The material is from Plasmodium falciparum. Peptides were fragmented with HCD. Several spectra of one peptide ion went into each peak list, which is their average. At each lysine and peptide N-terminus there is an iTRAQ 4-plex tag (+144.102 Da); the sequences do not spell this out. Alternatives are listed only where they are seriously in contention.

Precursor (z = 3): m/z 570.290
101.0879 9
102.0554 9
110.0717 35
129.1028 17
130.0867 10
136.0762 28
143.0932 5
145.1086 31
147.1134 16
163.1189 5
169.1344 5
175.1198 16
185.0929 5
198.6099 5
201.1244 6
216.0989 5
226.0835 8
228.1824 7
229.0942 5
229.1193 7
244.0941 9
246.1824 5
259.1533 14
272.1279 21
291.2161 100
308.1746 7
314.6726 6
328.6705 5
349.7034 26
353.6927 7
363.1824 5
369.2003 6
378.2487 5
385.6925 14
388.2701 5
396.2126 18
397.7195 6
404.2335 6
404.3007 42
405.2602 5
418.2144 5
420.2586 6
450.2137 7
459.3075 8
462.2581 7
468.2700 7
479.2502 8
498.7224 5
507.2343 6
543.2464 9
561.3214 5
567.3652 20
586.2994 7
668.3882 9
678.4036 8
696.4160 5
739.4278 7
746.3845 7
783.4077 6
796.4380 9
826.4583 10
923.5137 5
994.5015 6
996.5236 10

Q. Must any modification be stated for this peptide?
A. Yes - oxidation on M3.

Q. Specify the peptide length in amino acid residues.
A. The peptide is 11 residues long.

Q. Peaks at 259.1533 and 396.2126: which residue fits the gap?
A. A gap of 137.0593 fits histidine (H), residue mass 137.0589.

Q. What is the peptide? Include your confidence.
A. NHM[Oxidation]LNENEYIK
Confidence: near certain
Competing matches: nothing close

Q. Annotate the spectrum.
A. 102.0554 Imm-E; 110.0717 Imm-H; 136.0762 Imm-Y; 145.1086 tag ion; 198.6099 b2^2; 216.0989 NE-CO internal; 226.0835 NE-H2O internal; 244.0941 NE internal; 259.1533 b1; 272.1279 b3^2; 291.2161 y1; 328.6705 b4^2; 385.6925 b5^2; 396.2126 b2; 404.3007 y2; 450.2137 b6^2; 479.2502 b3-CH4SO; 498.7224 b7-NH3^2; 507.2343 b7^2; 543.2464 b3; 567.3652 y3; 678.4036 y4-H2O

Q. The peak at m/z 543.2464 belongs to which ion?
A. m/z: 543.2464 | Ion: b3 | Description: the first 3 residues (NHM), charge 1+

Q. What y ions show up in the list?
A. y1, y2 and y3.